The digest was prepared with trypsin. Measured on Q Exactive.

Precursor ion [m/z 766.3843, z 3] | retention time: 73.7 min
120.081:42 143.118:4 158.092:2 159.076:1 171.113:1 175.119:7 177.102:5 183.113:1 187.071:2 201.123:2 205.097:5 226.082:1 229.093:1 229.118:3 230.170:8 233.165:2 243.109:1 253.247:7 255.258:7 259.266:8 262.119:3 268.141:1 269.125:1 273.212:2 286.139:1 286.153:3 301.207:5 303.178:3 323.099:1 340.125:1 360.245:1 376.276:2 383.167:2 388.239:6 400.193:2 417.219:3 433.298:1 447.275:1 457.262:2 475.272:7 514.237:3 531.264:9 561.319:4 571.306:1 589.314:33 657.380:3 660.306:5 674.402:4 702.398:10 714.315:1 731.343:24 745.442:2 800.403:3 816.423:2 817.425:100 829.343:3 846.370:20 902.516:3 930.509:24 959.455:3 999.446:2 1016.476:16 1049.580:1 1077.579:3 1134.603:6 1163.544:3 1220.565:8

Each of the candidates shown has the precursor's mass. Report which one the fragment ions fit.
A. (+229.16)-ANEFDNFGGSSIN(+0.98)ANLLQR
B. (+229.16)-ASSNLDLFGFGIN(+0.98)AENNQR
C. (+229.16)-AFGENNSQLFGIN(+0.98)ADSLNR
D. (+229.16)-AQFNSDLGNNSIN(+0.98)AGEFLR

Select B ((+229.16)-ASSNLDLFGFGIN(+0.98)AENNQR).

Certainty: 0.99
Fragment matches: imm(F) (120.08) | int. GI-CO (143.12) | y1-NH3 (158.09) | int. N(+0.98)A-CO (159.08) | int. GI (171.11) | y1 (175.12) | int. FG-CO (177.10) | int. N(+0.98)A (187.07) | int. LD-CO (201.12) | int. FG (205.10) | int. NN (229.09) | int. LD (229.12) | cleaved tag (230.17) | int. NQ (243.11) | int. GFG (262.12) | a1 (273.21) | int. GIN(+0.98) (286.14) | y2-NH3 (286.15) | b1 (301.21) | y2 (303.18) | a2 (360.25) | b2 (388.24) | y3-NH3 (400.19) | y3 (417.22) | a3 (447.28) | b3-H2O (457.26) | b3 (475.27) | y4-NH3 (514.24) | y4 (531.26) | a4 (561.32) | b4-H2O (571.31) | b4 (589.31) | y5 (660.31) | a5 (674.40) | b5 (702.40) | y6-NH3 (714.32) | y6 (731.34) | b6-NH3 (800.40) | b6 (817.43) | y7-NH3 (829.34) | y7 (846.37) | a7 (902.52) | b7 (930.51) | y8 (959.46) | y9-NH3 (999.45) | y9 (1016.48) | a8 (1049.58) | b8 (1077.58) | b9 (1134.60) | y10 (1163.54) | y11 (1220.57)